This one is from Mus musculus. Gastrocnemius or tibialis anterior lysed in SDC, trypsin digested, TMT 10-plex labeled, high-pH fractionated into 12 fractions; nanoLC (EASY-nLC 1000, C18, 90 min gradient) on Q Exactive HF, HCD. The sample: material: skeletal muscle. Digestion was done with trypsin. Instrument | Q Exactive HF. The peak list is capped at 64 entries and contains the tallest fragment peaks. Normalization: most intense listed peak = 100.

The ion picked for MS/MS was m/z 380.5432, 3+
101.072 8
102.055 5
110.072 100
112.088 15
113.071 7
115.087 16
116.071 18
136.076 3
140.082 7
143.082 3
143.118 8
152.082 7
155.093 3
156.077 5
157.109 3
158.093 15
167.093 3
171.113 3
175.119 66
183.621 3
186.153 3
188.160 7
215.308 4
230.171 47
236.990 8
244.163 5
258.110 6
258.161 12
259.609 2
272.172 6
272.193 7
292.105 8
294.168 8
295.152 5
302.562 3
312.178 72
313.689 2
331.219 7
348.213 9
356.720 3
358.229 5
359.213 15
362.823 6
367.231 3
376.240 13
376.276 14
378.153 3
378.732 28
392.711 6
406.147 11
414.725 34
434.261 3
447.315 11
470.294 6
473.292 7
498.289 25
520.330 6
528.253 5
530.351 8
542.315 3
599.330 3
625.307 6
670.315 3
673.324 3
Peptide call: (tmt)-ERPTDHR
Conf.: fairly high, 95%
Modifications: a TMT 6/10/11-plex tag on the N-terminus
Formula: C44[13C]4H79N16[15N]O15
Precursor mass error: +2.8 ppm
Intensity explained: 59%
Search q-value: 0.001
Taxon: Mus musculus
Precursor neutral mass: 1138.608 Da
Assigned peaks:
  102.055 imm E
  110.072 imm H
  112.088 imm R-NH3
  157.109 y1-H2O
  158.093 y1-NH3
  175.119 y1
  230.171 tag ion
  258.161 b2++
  294.168 y2-H2O
  295.152 y2-NH3
  312.178 y2
  331.219 a1
  359.213 b1
  414.725 b5++
  498.289 b2-NH3
  528.253 y4
  625.307 y5